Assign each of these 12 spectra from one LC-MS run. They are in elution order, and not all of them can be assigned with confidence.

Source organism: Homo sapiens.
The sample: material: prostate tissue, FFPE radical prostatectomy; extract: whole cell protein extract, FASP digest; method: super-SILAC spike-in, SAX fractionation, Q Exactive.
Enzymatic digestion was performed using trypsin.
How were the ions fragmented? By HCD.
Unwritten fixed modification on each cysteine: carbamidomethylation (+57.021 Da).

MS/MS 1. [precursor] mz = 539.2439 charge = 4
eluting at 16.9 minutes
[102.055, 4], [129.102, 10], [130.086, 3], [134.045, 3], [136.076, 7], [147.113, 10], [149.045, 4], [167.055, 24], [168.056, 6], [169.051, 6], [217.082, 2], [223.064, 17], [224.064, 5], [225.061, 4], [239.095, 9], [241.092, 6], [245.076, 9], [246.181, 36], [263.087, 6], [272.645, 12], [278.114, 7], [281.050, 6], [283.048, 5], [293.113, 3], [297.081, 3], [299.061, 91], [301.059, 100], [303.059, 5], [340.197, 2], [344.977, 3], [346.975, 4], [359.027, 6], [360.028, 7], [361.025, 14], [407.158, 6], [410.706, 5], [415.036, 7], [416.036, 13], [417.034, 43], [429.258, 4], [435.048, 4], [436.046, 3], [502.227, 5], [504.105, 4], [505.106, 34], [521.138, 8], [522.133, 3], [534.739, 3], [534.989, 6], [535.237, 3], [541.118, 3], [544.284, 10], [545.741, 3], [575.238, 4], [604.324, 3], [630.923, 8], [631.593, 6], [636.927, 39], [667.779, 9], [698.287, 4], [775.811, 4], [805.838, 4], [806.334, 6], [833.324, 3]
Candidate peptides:
1. RSGKN[Deamidated]SQEDSEDSEDKDVK, 98%
Formula: C83H136N26O41
Intensity explained: 27%
Peak assignments:
102.06,immonium E
129.10,y1-H2O
130.09,y1-NH3
147.11,y1
246.18,y2
272.65,b5++
410.71,y7++
429.26,b4
502.23,b9++
534.74,precursor-H2O++++
534.99,precursor-NH3++++
535.24,precursor-NH3++++ isotope
544.28,b5
545.74,b10++
604.32,y5
636.93,b17+++
667.78,b12++
698.29,y12++
775.81,b14++
805.84,y14++
806.33,y14++ isotope
833.32,b15++

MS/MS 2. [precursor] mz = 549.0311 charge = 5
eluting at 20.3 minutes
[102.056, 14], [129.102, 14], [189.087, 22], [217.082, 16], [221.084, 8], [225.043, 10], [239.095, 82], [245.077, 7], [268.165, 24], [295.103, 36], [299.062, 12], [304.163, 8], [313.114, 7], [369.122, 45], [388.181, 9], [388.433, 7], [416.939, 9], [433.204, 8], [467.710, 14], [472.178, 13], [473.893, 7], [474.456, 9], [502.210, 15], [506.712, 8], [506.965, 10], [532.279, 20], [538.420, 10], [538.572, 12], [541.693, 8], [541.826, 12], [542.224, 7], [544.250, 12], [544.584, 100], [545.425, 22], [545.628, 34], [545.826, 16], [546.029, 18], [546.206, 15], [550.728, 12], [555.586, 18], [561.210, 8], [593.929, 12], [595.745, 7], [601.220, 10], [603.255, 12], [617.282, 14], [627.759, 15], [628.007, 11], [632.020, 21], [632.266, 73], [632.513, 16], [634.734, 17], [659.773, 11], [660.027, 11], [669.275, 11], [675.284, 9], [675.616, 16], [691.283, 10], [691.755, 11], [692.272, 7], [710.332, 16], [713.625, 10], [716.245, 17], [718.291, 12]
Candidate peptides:
1. SEKEEDEDDDRKSEDDKEEEER, 90%
Formula: C105H165N31O55
Intensity explained: 32%
Peak assignments:
102.06,immonium E
189.09,a2
217.08,b2
304.16,y2
433.20,y3
467.71,y7++
545.43,precursor-H2O^5
545.63,precursor-NH3^5
545.83,precursor-NH3^5 isotope
546.03,precursor-NH3^5 2nd isotope
555.59,y13+++
593.93,y14+++
603.26,b5
632.27,y15+++
675.28,y16+++
675.62,y16+++ isotope
691.28,y5
713.63,y17+++
718.29,b6

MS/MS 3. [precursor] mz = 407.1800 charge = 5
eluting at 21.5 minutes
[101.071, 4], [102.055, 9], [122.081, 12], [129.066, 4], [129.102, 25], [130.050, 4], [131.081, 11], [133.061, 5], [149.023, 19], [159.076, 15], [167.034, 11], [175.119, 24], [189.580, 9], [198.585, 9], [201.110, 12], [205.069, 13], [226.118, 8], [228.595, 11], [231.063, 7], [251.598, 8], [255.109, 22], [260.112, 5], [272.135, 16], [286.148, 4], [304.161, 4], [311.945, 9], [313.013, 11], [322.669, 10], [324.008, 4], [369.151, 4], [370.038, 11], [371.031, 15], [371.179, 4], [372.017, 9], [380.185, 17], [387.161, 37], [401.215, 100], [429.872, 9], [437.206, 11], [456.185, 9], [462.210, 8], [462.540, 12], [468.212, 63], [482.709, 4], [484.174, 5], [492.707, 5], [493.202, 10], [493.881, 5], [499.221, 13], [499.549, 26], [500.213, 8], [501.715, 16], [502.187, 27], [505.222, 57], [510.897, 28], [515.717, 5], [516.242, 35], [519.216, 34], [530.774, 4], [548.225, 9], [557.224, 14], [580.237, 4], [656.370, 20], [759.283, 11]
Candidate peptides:
1. DRDN[Deamidated]QDREENDKDPER, 95%
Formula: C77H122N28O37
Intensity explained: 51%
Peak assignments:
101.07,immonium Q
102.06,immonium E
175.12,y1
201.11,y3++
231.06,int(DN[Deamidated])
251.60,b4++
255.11,b2-NH3
272.14,b2
286.15,y2-H2O
304.16,y2
322.67,y5++
369.15,b3-H2O
371.18,y6-H2O++
380.19,y6++
387.16,b3
401.22,y3
429.87,y10+++
437.21,y7++
468.21,y11+++
484.17,b4-H2O
499.22,y4-NH3
502.19,b4
510.90,y12+++
515.72,b8++
516.24,y4
580.24,b9++

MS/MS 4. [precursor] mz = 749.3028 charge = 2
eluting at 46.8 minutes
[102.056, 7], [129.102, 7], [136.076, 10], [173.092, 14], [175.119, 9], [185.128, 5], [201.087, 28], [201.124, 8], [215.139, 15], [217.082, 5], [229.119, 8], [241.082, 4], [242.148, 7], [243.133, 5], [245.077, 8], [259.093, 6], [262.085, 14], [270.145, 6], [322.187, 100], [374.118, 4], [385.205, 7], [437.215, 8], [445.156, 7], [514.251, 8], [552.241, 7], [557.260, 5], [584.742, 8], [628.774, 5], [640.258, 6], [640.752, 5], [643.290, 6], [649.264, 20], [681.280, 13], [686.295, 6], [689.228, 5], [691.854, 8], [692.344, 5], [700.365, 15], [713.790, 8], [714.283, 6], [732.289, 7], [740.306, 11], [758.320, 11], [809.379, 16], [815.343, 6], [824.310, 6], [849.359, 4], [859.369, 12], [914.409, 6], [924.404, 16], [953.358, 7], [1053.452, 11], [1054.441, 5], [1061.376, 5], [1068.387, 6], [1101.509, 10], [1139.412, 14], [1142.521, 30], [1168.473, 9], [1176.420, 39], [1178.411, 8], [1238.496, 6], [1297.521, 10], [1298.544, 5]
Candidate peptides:
1. AEEDEDKEDDFR, 99%
Formula: C60H88N16O29
Intensity explained: 54%
Peak assignments:
102.06,immonium E
173.09,a2
175.12,y1
201.09,b2
217.08,int(ED-CO)
241.08,int(EE-H2O)
245.08,int(ED)
259.09,int(EE)
322.19,y2
374.12,int(EED)
437.22,y3
445.16,b4
552.24,y4
584.74,y9++
640.26,y10-H2O++
640.75,y10-NH3++
649.26,y10++
681.28,y5
689.23,b6
713.79,y11++
809.38,y6
924.40,y7
1053.45,y8
1168.47,y9
1176.42,b10
1297.52,y10

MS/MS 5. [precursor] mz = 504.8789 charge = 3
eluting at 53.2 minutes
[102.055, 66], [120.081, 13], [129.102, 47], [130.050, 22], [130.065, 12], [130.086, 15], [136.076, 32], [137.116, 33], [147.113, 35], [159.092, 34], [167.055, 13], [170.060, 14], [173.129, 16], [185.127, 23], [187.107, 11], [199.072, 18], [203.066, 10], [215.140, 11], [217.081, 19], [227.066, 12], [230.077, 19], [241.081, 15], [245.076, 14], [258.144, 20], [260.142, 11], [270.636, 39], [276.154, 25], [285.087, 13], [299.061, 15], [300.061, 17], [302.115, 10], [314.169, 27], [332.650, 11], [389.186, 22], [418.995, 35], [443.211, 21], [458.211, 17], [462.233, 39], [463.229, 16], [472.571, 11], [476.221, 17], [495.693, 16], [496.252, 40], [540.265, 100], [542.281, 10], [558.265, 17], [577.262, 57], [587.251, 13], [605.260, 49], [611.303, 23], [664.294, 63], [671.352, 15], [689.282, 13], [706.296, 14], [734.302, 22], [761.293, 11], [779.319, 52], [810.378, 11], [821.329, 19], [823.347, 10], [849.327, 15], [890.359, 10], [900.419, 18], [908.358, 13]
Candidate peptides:
1. KMESEEDSN[Deamidated]WEK, 99%
Formula: C62H93N15O27S
Intensity explained: 45%
Peak assignments:
102.06,immonium E
129.10,y1-H2O
130.09,y1-NH3
147.11,y1
159.09,immonium W
258.14,y2-H2O
260.14,b2
276.15,y2
332.65,y5++
389.19,b3
458.21,b4-H2O
462.23,y3
476.22,b4
577.26,y4
587.25,b5-H2O
605.26,b5
664.29,y5
734.30,b6
779.32,y6
821.33,a7
849.33,b7
890.36,y7-H2O
908.36,y7

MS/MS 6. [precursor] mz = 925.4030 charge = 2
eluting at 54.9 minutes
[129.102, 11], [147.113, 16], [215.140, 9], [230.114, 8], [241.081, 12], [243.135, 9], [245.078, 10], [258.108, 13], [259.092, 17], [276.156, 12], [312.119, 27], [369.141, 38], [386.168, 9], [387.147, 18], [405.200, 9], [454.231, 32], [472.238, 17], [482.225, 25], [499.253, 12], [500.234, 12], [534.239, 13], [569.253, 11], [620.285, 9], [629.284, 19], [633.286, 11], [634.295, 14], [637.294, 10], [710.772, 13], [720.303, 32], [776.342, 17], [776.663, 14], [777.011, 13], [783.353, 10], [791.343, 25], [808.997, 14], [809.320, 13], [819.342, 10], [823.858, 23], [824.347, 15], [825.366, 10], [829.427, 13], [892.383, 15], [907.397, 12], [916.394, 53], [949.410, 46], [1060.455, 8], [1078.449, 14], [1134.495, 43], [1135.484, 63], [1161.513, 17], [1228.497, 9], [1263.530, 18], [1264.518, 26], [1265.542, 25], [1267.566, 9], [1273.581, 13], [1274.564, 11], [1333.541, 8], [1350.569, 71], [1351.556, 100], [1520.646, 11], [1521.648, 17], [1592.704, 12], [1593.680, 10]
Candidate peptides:
1. QEAGISEGQ[Deamidated]GTAGEEEEK, 65%
2. Q[Deamidated]EAGISEGQGTAGEEEEK, 30%
Peak assignments (best match):
129.10,y1-H2O
147.11,y1
230.11,a2
241.08,b2-NH3
258.11,b2
259.09,int(EE)
276.16,y2
312.12,b3-NH3
369.14,b4-NH3
386.17,b4
405.20,y3
482.23,b5-NH3
499.25,b5
534.24,y4
569.25,b6-NH3
720.30,y6
791.34,y7
892.38,y8
916.39,precursor-H2O++
949.41,y9
1060.46,y10-H2O
1078.45,y10
1135.48,y11
1264.52,y12
1333.54,y13-H2O
1351.56,y13
1521.65,y15
1592.70,y16

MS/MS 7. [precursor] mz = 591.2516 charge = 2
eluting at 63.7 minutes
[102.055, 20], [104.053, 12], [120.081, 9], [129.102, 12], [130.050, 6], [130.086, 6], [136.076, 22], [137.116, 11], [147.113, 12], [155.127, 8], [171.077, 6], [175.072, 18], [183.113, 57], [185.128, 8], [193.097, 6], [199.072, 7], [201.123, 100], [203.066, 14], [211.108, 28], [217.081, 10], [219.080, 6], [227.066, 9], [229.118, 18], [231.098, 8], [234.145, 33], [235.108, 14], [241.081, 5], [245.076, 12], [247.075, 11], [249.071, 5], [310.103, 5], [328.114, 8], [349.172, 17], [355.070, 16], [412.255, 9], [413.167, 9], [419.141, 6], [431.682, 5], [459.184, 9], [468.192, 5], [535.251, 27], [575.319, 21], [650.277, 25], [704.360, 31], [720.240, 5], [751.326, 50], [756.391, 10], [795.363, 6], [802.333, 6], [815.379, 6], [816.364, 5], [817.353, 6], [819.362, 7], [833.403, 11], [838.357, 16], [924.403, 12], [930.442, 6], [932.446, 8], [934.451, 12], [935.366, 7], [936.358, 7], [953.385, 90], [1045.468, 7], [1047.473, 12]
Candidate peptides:
1. EVN[Deamidated]STDWDSK, 99%
Formula: C49H72N12O22
Intensity explained: 55%
Peak assignments:
102.06,a1
129.10,y1-H2O
130.09,y1-NH3
147.11,y1
175.07,int(N[Deamidated]S-CO)
199.07,int(TD-H2O)
201.12,a2
203.07,int(N[Deamidated]S)
211.11,b2-H2O
217.08,int(TD)
229.12,b2
234.15,y2
349.17,y3
413.17,b4-H2O
419.14,int(N[Deamidated]STD)
468.19,y8-H2O++
535.25,y4
650.28,y5
751.33,y6
838.36,y7
935.37,y8-H2O
936.36,y8-NH3
953.39,y8

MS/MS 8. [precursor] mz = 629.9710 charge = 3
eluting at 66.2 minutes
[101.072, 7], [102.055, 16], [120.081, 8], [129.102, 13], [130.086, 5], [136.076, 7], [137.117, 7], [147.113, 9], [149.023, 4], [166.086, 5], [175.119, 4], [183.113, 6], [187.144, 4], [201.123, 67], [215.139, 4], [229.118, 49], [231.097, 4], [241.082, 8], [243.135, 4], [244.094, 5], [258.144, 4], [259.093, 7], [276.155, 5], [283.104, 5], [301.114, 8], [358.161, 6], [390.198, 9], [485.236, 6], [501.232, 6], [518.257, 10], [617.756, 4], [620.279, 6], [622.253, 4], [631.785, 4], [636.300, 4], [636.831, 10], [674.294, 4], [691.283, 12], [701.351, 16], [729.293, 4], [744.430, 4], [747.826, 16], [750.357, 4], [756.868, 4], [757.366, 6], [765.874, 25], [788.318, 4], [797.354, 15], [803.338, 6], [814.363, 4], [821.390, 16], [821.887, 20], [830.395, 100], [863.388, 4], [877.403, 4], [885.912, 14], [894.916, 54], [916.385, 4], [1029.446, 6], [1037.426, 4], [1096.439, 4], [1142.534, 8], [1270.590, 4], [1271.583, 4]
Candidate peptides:
1. VEEEEERN[Deamidated]QILQNEK, 65%
2. VEEEEERNQ[Deamidated]ILQNEK, 35%
Peak assignments (best match):
101.07,immonium Q
102.06,immonium E
129.10,y1-H2O
130.09,y1-NH3
147.11,y1
201.12,a2
229.12,b2
231.10,int(EE-CO)
241.08,int(EE-H2O)
244.09,int(N[Deamidated]Q)
258.14,y2-H2O
259.09,int(EE)
276.16,y2
358.16,b3
390.20,y3
485.24,int(LQNE)
501.23,y4-NH3
518.26,y4
620.28,b10-H2O++
636.83,y10++
701.35,y11++
744.43,y6
756.87,y12-H2O++
757.37,y12-NH3++
765.87,y12++
821.39,y13-H2O++
821.89,y13-NH3++
830.40,y13++
885.91,y14-H2O++
894.92,y14++

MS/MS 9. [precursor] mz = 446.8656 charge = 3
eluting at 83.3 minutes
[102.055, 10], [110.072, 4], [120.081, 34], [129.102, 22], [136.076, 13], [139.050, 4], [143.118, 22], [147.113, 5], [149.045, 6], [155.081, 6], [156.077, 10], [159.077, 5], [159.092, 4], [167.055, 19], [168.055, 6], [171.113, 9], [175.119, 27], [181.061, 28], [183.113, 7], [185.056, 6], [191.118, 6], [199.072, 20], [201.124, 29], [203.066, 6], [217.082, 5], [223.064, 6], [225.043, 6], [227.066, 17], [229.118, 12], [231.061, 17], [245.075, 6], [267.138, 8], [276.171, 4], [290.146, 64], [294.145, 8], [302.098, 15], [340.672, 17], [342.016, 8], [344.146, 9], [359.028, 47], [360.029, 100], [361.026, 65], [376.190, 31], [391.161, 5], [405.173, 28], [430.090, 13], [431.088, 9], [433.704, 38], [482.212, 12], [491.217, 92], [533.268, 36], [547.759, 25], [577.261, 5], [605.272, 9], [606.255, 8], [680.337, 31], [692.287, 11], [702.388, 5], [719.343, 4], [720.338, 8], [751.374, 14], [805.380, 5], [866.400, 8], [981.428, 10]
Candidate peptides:
1. EDLDDAFKDDR, 99%
Formula: C55H83N15O24
Intensity explained: 55%
Peak assignments:
102.06,a1
120.08,immonium F
175.12,y1
201.12,int(DL-CO)
203.07,int(DD-CO)
217.08,a2
227.07,b2-H2O
229.12,int(DL)
231.06,int(DD)
245.08,b2
267.14,y4++
276.17,int(FK)
290.15,y2
302.10,int(DDA)
340.67,y5++
344.15,int(DLD)
376.19,y6++
405.17,y3
433.70,y7++
482.21,y8-H2O++
491.22,y8++
533.27,y4
547.76,y9++
605.27,y10++
680.34,y5
751.37,y6
866.40,y7
981.43,y8

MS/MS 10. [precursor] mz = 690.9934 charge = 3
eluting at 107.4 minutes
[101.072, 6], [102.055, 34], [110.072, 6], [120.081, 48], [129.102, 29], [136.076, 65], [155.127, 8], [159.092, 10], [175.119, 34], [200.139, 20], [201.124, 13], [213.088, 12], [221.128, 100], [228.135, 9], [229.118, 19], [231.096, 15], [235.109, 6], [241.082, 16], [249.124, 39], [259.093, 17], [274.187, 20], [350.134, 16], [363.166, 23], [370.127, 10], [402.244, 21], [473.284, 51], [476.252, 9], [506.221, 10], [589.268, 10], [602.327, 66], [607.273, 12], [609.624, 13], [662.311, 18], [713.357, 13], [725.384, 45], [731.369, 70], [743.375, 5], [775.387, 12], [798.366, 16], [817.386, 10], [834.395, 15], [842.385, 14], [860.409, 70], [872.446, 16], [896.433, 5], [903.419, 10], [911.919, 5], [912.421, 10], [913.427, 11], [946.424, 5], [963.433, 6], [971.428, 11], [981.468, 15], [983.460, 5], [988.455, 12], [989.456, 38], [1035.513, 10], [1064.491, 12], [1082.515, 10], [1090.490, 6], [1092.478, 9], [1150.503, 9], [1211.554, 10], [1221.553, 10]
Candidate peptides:
1. TFNIKN[Deamidated]DFTEEEEAQVR, 99%
Formula: C89H135N23O34
Intensity explained: 68%
Peak assignments:
101.07,immonium Q
102.06,immonium E
120.08,immonium F
175.12,y1
200.14,int(NI-CO)
213.09,int(TE-H2O)
221.13,a2
228.14,int(NI)
231.10,int(TE)
241.08,int(EE-H2O)
249.12,b2
259.09,int(EE)
274.19,y2
363.17,b3
402.24,y3
473.28,y4
476.25,b4
506.22,int(KN[Deamidated]DF)
602.33,y5
713.36,y6-H2O
731.37,y6
798.37,y13++
817.39,b7-NH3
834.40,b7
860.41,y7
903.42,y15-NH3++
911.92,y15++
912.42,y15++ isotope
971.43,y8-H2O
981.47,b8
989.46,y8
1064.49,b9-H2O
1082.52,b9
1090.49,y9
1211.55,b10

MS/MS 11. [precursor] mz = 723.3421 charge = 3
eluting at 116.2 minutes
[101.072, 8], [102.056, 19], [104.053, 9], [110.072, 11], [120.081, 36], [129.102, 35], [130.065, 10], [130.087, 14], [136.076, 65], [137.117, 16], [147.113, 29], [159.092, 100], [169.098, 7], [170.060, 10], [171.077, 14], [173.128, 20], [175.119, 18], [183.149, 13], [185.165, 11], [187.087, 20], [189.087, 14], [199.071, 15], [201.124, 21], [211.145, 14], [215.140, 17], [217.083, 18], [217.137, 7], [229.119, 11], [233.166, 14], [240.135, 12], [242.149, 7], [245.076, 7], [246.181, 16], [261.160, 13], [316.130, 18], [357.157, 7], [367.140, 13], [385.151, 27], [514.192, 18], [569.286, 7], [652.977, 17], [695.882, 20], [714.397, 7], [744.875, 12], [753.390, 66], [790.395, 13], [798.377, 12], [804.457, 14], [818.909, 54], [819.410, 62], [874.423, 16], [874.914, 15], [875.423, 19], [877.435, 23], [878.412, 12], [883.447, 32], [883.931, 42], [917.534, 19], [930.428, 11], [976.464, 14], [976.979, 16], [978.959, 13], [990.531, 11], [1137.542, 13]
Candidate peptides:
1. ESWEMN[Deamidated]SEEKLEQSTIVK, 99%
Formula: C92H146N22O36S
Intensity explained: 55%
Peak assignments:
101.07,immonium Q
102.06,a1
104.05,immonium M
129.10,y1-H2O
130.09,y1-NH3
147.11,y1
159.09,immonium W
189.09,a2
199.07,b2-H2O
215.14,int(TI)
217.08,b2
246.18,y2
316.13,int(WE)
385.15,b3-H2O
514.19,b4-H2O
695.88,y12++
744.88,y13-NH3++
753.39,y13++
804.46,y7
818.91,y14++
819.41,y14++ isotope
874.42,y15-H2O++
874.91,y15-NH3++
875.42,y15-NH3++ isotope
883.45,y15++
917.53,y8
976.46,y16++

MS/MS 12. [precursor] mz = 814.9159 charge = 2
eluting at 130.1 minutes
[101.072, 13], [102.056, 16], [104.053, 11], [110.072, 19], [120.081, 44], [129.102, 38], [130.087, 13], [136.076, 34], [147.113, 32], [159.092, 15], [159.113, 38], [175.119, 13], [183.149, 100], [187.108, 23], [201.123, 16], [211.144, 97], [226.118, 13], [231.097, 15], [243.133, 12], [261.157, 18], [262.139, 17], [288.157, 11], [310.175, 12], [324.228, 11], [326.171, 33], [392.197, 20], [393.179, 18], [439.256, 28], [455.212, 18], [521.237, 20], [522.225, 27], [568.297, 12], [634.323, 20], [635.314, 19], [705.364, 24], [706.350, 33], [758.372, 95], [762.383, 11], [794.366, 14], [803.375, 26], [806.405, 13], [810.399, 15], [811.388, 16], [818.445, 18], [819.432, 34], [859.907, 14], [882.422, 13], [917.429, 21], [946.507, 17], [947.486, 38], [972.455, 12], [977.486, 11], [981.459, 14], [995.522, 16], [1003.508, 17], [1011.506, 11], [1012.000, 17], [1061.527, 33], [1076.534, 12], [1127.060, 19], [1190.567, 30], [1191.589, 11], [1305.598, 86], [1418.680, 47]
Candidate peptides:
1. LPIDENQ[Deamidated]LALEMNK, 55%
2. LPIDEN[Deamidated]QLALEMNK, 40%
3. LPIDENQLALEMN[Deamidated]K, 5%
Peak assignments (best match):
102.06,immonium E
104.05,immonium M
129.10,y1-H2O
130.09,y1-NH3
147.11,y1
183.15,a2
211.14,b2
243.13,int(Q[Deamidated]L)
261.16,y2
324.23,b3
326.17,int(PID)
392.20,y3
439.26,b4
455.21,int(PIDE)
521.24,y4
568.30,b5
634.32,y5
705.36,y6
758.37,y13++
794.37,b7-NH3
806.41,precursor-NH3++
811.39,b7
818.45,y7
947.49,y8
977.49,b9-H2O
1061.53,y9
1190.57,y10
1305.60,y11
1418.68,y12